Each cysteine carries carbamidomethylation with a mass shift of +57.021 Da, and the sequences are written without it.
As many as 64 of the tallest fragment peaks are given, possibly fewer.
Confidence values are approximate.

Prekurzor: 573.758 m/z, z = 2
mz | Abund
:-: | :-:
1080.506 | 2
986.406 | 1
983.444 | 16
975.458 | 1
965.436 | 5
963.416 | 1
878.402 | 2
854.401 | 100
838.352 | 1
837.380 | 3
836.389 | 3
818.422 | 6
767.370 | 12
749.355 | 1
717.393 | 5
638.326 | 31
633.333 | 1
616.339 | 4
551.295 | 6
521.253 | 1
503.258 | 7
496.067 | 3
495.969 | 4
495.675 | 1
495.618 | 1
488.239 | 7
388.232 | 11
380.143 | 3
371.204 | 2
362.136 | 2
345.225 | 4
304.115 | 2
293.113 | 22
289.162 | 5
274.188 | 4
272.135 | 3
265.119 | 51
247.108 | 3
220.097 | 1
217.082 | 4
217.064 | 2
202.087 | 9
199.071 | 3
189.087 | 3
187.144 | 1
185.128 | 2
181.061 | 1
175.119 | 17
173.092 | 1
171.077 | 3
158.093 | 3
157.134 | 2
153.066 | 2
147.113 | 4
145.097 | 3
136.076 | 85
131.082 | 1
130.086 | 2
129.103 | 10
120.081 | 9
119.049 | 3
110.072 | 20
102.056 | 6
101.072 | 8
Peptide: YESESYVNR
Chance of being right: 0.99
Other candidates: none
Theoretical neutral mass: 1145.4989 Da
Matched intensity: 73%
Species: Trypanosoma brucei
Neutral mass: 1145.501 Da
Specificity: one end was not made by the enzyme
What each peak is: 102.056: imm E | 136.076: imm Y | 158.093: y1-NH3 | 175.119: y1 | 189.087: internal ES-CO | 199.071: internal ES-H2O | 217.082: internal ES | 265.119: a2 | 272.135: y2-NH3 | 289.162: y2 | 293.113: b2 | 304.115: internal SES | 362.136: b3-H2O | 371.204: y3-NH3 | 380.143: b3 | 388.232: y3 | 551.295: y4 | 638.326: y5 | 749.355: y6-H2O | 767.370: y6 | 836.389: y7-H2O | 837.380: y7-NH3 | 854.401: y7 | 965.436: y8-H2O | 983.444: y8

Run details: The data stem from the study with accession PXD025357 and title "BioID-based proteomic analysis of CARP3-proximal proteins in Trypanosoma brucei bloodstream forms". Species: Trypanosoma brucei. Sample conditions: material: cells; time: bloodstream form. The digestion used trypsin. Tandem mass spectra were obtained on Q Exactive. Fragment peaks have been charge-reduced to 1+ wherever their charge could be determined.